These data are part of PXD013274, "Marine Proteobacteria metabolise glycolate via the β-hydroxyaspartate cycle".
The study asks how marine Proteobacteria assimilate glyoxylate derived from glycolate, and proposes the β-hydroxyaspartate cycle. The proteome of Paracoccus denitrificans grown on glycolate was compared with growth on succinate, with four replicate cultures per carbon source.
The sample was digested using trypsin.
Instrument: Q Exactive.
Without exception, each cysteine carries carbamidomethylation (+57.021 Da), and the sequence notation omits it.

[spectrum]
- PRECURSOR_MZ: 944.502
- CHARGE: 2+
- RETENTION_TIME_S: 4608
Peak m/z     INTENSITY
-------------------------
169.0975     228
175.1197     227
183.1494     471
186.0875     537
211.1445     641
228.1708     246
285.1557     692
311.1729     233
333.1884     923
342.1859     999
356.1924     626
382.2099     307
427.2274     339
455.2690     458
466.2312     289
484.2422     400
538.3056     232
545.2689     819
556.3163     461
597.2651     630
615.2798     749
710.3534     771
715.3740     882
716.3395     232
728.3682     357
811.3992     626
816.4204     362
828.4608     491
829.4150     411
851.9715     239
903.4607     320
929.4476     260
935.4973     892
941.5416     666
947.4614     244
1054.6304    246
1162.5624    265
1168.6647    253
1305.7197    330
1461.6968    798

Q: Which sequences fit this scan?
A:
* EGPGLEHNIIIGLPDGTR (0.99)

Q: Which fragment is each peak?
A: y3 at 333.19, precursor-H2O(2+) at 935.50, y7 at 715.37, y5 at 545.27, y9 at 941.54, y8 at 828.46, y12 at 1305.72, b9-H2O at 929.45, y11 at 1168.66, y10 at 1054.63, b9 at 947.46, y1 at 175.12

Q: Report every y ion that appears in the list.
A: y1, y3, y5, y7, y8, y9, y10, y11 and y12.

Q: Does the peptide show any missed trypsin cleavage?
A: No.

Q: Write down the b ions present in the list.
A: b9.

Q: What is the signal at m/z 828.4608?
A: The ion observed at m/z 828.4608 is y8. It represents the last 8 residues (IGLPDGTR), charge 1+.